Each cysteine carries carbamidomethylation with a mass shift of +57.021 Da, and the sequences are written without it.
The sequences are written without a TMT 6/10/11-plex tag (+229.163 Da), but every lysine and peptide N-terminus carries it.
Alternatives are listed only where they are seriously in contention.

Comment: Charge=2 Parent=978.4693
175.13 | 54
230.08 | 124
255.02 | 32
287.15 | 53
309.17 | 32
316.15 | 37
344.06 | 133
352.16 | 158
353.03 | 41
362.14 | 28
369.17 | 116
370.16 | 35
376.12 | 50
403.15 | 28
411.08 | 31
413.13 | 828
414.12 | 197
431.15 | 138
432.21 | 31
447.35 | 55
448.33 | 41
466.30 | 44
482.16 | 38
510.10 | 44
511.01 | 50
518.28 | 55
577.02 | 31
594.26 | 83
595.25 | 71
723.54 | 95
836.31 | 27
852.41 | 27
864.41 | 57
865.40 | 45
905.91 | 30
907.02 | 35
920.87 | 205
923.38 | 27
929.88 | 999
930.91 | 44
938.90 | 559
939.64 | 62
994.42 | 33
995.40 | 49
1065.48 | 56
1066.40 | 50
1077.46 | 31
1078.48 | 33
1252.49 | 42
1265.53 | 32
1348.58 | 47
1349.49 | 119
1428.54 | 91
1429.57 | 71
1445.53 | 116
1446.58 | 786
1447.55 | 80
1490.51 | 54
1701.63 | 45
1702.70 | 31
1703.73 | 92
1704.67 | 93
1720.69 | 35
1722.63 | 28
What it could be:
  GGS(ph)PPWAANSQPQPPR | 0.98
Mods: phosphorylation on S3
Calculated mass: 1954.9254 Da
Matched intensity: 48%
Backbone bonds with an ion: 10 of 15
Protein match: Myosin light chain kinase, smooth muscle (MYLK, Q15746)
Observed mass: 1954.924 Da
Order not shown by the fragments: P5-W6, N9-Q11, P12-Q13
Labelled peaks:
175.13 | 54 (y1)
230.08 | 124 (unknown)
255.02 | 32 (y2-NH3)
287.15 | 53 (b1)
309.17 | 32 (unknown)
316.15 | 37 (a2)
344.06 | 133 (b2)
352.16 | 158 (y3-NH3)
353.03 | 41 (y3-NH3 iso1)
362.14 | 28 (unknown)
369.17 | 116 (y3)
370.16 | 35 (y3 iso1)
376.12 | 50 (unknown)
403.15 | 28 (unknown)
411.08 | 31 (unknown)
413.13 | 828 (b3-H3PO4)
414.12 | 197 (b3-H3PO4 iso1)
431.15 | 138 (unknown)
432.21 | 31 (unknown)
447.35 | 55 (unknown)
448.33 | 41 (unknown)
466.30 | 44 (unknown)
482.16 | 38 (unknown)
510.10 | 44 (b4-H3PO4)
511.01 | 50 (b3)
518.28 | 55 (unknown)
577.02 | 31 (unknown)
594.26 | 83 (y5)
595.25 | 71 (unknown)
723.54 | 95 (y13²⁺)
836.31 | 27 (unknown)
852.41 | 27 (unknown)
864.41 | 57 (b7-H3PO4)
865.40 | 45 (unknown)
905.91 | 30 (unknown)
907.02 | 35 (unknown)
920.87 | 205 (unknown)
923.38 | 27 (y8)
929.88 | 999 (precursor-H3PO4²⁺)
930.91 | 44 (unknown)
938.90 | 559 (unknown)
939.64 | 62 (unknown)
994.42 | 33 (y9)
995.40 | 49 (unknown)
1065.48 | 56 (y10)
1066.40 | 50 (unknown)
1077.46 | 31 (unknown)
1078.48 | 33 (unknown)
1252.49 | 42 (unknown)
1265.53 | 32 (unknown)
1348.58 | 47 (y12)
1349.49 | 119 (unknown)
1428.54 | 91 (unknown)
1429.57 | 71 (unknown)
1445.53 | 116 (y13)
1446.58 | 786 (unknown)
1447.55 | 80 (unknown)
1490.51 | 54 (unknown)
1701.63 | 45 (unknown)
1702.70 | 31 (unknown)
1703.73 | 92 (unknown)
1704.67 | 93 (unknown)
1720.69 | 35 (unknown)
1722.63 | 28 (unknown)

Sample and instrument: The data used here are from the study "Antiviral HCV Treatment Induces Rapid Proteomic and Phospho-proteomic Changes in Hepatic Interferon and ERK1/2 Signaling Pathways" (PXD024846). The sample is from Homo sapiens. The sample: material: liver biopsy; clinical group: chronic hepatitis C virus infection; treatment: before and after direct-acting antiviral therapy mixed in TMT plex. Run on Orbitrap Fusion. The fragment scans are low resolution (about ±0.5 m/z).